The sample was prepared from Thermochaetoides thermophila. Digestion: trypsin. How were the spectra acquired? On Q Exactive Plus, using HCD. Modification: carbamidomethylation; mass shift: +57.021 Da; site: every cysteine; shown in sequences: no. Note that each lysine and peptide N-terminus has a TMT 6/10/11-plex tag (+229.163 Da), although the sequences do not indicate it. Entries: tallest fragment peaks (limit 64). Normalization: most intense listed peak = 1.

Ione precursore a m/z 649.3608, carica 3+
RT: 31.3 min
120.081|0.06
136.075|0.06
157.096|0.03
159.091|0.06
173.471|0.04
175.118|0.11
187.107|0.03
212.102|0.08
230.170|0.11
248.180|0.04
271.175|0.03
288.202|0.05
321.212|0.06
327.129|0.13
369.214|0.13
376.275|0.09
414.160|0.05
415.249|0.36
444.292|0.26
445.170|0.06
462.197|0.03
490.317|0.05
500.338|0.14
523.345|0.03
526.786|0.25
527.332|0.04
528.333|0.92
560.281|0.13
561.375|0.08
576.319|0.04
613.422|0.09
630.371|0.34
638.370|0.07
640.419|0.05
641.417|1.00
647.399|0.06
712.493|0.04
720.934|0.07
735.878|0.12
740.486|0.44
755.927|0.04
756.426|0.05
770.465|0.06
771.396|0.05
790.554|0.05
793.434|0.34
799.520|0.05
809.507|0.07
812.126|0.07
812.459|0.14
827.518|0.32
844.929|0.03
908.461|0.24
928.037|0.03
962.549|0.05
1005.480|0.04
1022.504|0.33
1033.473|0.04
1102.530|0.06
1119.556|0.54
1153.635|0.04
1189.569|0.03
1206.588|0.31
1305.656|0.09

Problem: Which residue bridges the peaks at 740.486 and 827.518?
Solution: Between the peaks lies a gap of 87.032, matching serine (S), for which the residue mass is 87.032.

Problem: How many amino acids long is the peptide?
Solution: 15 residues long.

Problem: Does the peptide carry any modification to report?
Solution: No modification to report.

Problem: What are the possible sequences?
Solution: GQILVSPNDYWGVIR
Confidence: almost certain

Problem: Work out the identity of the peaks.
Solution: 136.08 immonium Y, 157.10 internal GV, 159.09 immonium W, 175.12 y1, 187.11 internal VS, 212.10 internal PN, 230.17 intact tag, 271.18 y2-NH3, 288.20 y2, 327.13 internal PND, 414.16 internal SPND, 415.25 b2, 444.29 y4, 500.34 a3, 528.33 b3, 560.28 y9++, 613.42 a4, 630.37 y5, 641.42 b4, 712.49 a5, 740.49 b5, 793.43 y6, 799.52 a6, 809.51 b6-H2O, 827.52 b6, 908.46 y7, 1005.48 y8-NH3, 1022.50 y8, 1102.53 y9-NH3, 1119.56 y9, 1153.64 b9, 1189.57 y10-NH3, 1206.59 y10, 1305.66 y11

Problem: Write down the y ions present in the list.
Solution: y1, y2, y4, y5, y6, y7, y8, y9, y10 and y11.

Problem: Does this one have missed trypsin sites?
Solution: No missed cleavages.

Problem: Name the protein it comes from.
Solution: Gylcosyl hydrolase 115 C-terminal domain-containing protein (CTHT_0018210, G0S2R7, Chaetomium thermophilum), residues 45 to 59.